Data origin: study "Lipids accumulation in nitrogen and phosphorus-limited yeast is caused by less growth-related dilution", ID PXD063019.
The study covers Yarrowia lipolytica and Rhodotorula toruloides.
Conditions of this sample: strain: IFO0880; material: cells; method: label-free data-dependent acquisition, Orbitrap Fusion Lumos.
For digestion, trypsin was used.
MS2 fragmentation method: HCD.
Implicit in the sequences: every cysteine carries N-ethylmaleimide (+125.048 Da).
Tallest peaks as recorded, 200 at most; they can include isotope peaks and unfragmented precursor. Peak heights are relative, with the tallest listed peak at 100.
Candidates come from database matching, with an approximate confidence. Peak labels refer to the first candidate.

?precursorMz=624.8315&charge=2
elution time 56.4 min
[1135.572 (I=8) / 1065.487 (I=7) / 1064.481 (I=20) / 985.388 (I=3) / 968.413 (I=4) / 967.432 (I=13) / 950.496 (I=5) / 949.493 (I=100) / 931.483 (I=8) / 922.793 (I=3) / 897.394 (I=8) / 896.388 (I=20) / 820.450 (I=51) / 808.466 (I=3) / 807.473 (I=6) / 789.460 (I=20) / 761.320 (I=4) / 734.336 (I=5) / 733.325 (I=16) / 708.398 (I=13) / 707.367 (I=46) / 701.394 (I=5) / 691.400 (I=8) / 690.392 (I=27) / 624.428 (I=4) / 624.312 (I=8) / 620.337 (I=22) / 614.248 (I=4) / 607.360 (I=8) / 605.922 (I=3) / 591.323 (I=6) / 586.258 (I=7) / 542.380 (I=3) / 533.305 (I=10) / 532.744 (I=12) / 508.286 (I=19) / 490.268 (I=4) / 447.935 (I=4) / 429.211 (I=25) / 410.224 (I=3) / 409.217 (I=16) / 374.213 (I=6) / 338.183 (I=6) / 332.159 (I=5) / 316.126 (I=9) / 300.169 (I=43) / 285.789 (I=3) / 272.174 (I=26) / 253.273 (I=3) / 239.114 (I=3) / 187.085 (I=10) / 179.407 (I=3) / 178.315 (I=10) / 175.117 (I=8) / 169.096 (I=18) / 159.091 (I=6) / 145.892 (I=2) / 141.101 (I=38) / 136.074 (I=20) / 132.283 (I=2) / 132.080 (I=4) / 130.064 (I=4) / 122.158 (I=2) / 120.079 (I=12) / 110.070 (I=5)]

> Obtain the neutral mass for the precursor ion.
Take the m/z, subtract 1.00728, multiply what remains by 2, and you get 1247.648 Da.

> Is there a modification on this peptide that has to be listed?
No, there is none to report.

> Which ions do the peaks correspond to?
175.117 is y1 | 533.305 is y5 | 620.337 is y6 | 707.367 is y7 | 820.450 is y8 | 949.493 is y9 | 1135.572 is y10 | 300.169 is b2 | 429.211 is b3 | 931.483 is y9-H2O | 272.174 is a2 | 316.126 is internal-WE | 159.091 is immonium W | 950.496 is y9 iso1

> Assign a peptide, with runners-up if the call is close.
1. LWELSSGTTVR (firm)

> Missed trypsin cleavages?
The peptide contains none.

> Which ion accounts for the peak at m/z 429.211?
m/z 429.211 corresponds to b3, i.e. the first 3 residues (LWE), charge 1+.